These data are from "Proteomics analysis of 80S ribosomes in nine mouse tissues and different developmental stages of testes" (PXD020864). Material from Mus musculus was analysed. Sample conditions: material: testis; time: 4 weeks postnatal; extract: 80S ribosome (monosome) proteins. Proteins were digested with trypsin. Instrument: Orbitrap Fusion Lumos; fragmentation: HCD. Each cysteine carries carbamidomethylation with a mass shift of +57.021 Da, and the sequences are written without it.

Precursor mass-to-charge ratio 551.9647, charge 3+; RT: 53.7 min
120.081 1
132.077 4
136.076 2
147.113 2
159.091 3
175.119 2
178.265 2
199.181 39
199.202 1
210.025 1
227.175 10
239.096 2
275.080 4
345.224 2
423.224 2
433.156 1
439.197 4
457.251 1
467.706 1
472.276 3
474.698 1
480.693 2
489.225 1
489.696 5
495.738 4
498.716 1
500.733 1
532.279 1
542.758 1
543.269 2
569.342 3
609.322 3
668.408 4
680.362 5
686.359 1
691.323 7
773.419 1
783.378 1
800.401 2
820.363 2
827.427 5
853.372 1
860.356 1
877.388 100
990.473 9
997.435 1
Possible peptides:
  RGILEVWNTQQGPR, high
Molecular formula: C72H116N24O21 | Taxon: Mus musculus | Neutral mass: 1652.872 Da | Order taken from the database: R1-E5, T9-Q10, Q11-P13
Peak labels:
120.081 1 ?
132.077 4 ?
136.076 2 ?
147.113 2 ?
159.091 3 imm W
175.119 2 y(1)
178.265 2 ?
199.181 39 ?
199.202 1 ?
210.025 1 ?
227.175 10 ?
239.096 2 ?
275.080 4 ?
345.224 2 ?
423.224 2 ?
433.156 1 ?
439.197 4 ?
457.251 1 y(4)
467.706 1 ?
472.276 3 ?
474.698 1 ?
480.693 2 ?
489.225 1 ?
489.696 5 ?
495.738 4 ?
498.716 1 ?
500.733 1 ?
532.279 1 ?
542.758 1 ?
543.269 2 ?
569.342 3 b(5)
609.322 3 ?
668.408 4 b(6)
680.362 5 ?
686.359 1 y(6)
691.323 7 ?
773.419 1 ?
783.378 1 y(7)-NH3
800.401 2 y(7)
820.363 2 ?
827.427 5 ?
853.372 1 ?
860.356 1 ?
877.388 100 ?
990.473 9 ?
997.435 1 ?
Looks chimeric with: NCFASVFEK, 2+, precursor 551.25. Ions: y(1) 147.113, b(2) 275.080, y(3) 423.224, y(5) 609.322, y(6) 680.362, y(7) 827.427